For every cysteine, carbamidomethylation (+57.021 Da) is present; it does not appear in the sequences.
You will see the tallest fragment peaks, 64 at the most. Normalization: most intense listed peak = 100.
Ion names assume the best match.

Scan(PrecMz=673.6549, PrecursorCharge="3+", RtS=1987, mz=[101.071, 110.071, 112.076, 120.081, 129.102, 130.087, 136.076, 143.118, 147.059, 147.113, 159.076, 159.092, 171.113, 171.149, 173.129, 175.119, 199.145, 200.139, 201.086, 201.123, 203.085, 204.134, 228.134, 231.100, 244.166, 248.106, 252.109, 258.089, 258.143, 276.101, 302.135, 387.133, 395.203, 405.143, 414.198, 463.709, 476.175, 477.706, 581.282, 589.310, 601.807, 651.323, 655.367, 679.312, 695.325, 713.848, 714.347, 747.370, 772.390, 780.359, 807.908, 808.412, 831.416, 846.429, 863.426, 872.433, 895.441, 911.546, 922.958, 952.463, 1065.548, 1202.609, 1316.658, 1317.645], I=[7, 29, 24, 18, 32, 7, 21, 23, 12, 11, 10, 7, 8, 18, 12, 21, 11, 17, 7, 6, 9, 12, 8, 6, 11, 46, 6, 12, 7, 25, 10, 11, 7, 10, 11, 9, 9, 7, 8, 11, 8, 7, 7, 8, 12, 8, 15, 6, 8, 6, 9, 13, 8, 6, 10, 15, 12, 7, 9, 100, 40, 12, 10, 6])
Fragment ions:
175.12 → y1+ +R
395.20 → y3+ +GY
581.28 → y4+ +W
695.33 → y5+ +N
808.41 → y6+ +L
895.44 → y7+ +S
952.46 → y8+ +G
1065.55 → y9+ +I
1202.61 → y10+ +H
601.81 → y10++
1316.66 → y11+ +N
772.39 → y13++ +VQ
807.91 → y14++ +A
872.43 → y15++ +E
922.96 → y16++ +T
276.10 → b2+ +[Carbamyl]-MT
405.14 → b3+ +E
476.18 → b4+ +A
477.71 → b8++
713.85 → y12-H2O++
714.35 → y12-NH3++
863.43 → y15-H2O++
258.09 → b2-H2O+
387.13 → b3-H2O+
147.06 → a1+
248.11 → a2+
143.12 → AV-CO internal
171.11 → AV internal
173.13 → SL-CO internal
200.14 → VQ-CO internal
201.09 → EA internal
201.12 → SL internal
228.13 → VQ internal
231.10 → TE internal
252.11 → NH internal
258.14 → IGS internal
302.14 → TEA internal
101.07 → imm(Q)
110.07 → imm(H)
136.08 → imm(Y)
159.09 → imm(W)
Match: [Carbamyl]-MTEAVQNHIGSLNWGYR
Conf.: 0.85
Also possible: none
Modifications: carbamylation on the N-terminus | Molecular formula: C87H131N27O27S | Bonds covered: 14 of 16 | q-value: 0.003 | Neutral mass: 2017.943 Da | Stretches of unproven order: V5-Q6, G15-Y16

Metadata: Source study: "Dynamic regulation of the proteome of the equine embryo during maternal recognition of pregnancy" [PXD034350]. Species sampled: Equus caballus. Recorded for this sample: material: embryo (conceptus). Proteins were subjected to digestion with trypsin. Acquisition details: instrument Q Exactive HF, fragmentation HCD.